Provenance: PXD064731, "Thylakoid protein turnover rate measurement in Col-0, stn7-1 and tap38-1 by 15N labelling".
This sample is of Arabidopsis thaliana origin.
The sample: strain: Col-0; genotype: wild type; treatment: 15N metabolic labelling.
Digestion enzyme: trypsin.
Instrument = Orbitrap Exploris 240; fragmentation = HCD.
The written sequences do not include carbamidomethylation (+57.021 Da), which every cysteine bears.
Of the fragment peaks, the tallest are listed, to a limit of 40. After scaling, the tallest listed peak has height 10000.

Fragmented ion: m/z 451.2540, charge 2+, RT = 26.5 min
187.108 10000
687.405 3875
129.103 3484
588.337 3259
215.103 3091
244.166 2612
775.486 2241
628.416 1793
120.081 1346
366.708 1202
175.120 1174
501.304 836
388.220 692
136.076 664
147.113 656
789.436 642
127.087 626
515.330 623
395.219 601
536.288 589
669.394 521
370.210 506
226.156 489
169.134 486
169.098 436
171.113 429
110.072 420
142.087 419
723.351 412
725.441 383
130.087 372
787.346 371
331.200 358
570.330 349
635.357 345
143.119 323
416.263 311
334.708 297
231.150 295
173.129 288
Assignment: DVVSLGSPK [very high]
Precursor error: +2.0 ppm
Bond coverage: 7 of 8
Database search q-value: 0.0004
Source protein: Chlorophyll a-b binding protein 3, chloroplastic (LHCB3, Q9S7M0)
Measured neutral mass: 900.493 Da
Peak labels: y1 at 147.113, y2 at 244.166, y3 at 331.200, y4 at 388.220, y5 at 501.304, y6 at 588.337, y7 at 687.405, b2 at 215.103, y1-H2O at 129.103, y1-NH3 at 130.087, y2-H2O at 226.156, y4-H2O at 370.210, y6-H2O at 570.330, y7-H2O at 669.394, a2 at 187.108, internal-LG-CO at 143.119, internal-LG at 171.113